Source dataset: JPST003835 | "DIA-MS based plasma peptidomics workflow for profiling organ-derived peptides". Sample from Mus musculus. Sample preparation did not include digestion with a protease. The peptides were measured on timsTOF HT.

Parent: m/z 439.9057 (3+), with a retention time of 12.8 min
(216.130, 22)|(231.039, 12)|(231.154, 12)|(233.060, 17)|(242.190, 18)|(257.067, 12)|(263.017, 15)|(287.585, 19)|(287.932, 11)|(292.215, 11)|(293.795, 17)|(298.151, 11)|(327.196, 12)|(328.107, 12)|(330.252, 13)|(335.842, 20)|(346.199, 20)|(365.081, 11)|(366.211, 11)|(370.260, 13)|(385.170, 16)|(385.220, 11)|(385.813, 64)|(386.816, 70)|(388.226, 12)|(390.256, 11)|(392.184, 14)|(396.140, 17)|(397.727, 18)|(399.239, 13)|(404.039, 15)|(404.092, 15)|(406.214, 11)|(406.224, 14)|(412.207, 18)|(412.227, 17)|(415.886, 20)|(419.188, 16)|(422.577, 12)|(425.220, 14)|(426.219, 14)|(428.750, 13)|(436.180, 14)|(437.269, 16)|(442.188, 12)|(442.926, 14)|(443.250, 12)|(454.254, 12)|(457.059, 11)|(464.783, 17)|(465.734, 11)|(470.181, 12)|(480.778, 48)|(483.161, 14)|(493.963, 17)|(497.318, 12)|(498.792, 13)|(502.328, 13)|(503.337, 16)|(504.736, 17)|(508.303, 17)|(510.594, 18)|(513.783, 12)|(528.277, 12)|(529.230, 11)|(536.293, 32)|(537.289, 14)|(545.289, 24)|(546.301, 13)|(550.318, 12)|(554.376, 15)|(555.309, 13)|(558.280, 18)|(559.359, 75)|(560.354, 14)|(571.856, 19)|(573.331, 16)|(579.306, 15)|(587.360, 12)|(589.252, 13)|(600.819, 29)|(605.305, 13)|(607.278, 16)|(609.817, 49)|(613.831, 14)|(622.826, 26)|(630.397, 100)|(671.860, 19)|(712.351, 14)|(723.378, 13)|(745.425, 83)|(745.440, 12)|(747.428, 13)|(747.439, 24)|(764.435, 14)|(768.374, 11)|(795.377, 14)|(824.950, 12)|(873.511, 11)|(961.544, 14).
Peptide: VEESKDAGIRTL - almost certain
Modifications: none
Matched intensity: 26%
Cleavages seen: 8 of 11
Source protein: Synaptosomal-associated protein 25 (Snap25, P60879)
Residues: 36-47
Measured neutral mass: 1316.695 Da
Order not fixed by the main ion series: I9-L12
Peak annotations: 502.328 = y4; 559.359 = y5; 630.397 = y6; 745.425 = y7; 873.511 = y8; 437.269 = y8++; 480.778 = y9++; 545.289 = y10++; 609.817 = y11++; 428.750 = y8-NH3++; 536.293 = y10-H2O++; 600.819 = y11-H2O++